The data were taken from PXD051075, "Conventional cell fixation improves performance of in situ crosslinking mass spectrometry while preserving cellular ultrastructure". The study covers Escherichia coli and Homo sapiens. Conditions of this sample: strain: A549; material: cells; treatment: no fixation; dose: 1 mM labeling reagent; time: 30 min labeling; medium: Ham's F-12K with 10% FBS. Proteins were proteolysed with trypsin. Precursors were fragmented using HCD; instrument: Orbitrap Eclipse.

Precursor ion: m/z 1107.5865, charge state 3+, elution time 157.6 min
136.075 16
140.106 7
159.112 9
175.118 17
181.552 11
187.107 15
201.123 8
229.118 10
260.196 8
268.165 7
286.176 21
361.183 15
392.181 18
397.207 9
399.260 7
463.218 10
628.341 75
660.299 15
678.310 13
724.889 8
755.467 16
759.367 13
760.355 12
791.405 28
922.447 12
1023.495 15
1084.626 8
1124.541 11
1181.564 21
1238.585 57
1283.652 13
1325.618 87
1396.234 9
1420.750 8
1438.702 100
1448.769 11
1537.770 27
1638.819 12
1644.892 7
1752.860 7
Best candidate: SVVLMSHLGRPDGVPMPDK(cam)YSLEPVAVELK [speculative]; else SVVLMSHLGRPDGVPMPD(cam)KYSLEPVAVELK [speculative]
Positional isomers that this scan does not fully resolve.
Neutral mass: 3319.738 Da
Annotation for the first candidate: 136.075 imm. Y; 159.112 a2; 187.107 b2; 260.196 y2; 268.165 b3-H2O; 286.176 b3; 399.260 b4; 724.889 b14 2+; 755.467 y7; 1084.626 y10; 1283.652 b23 2+; 1396.234 y25 2+; 1448.769 b14; 1644.892 y14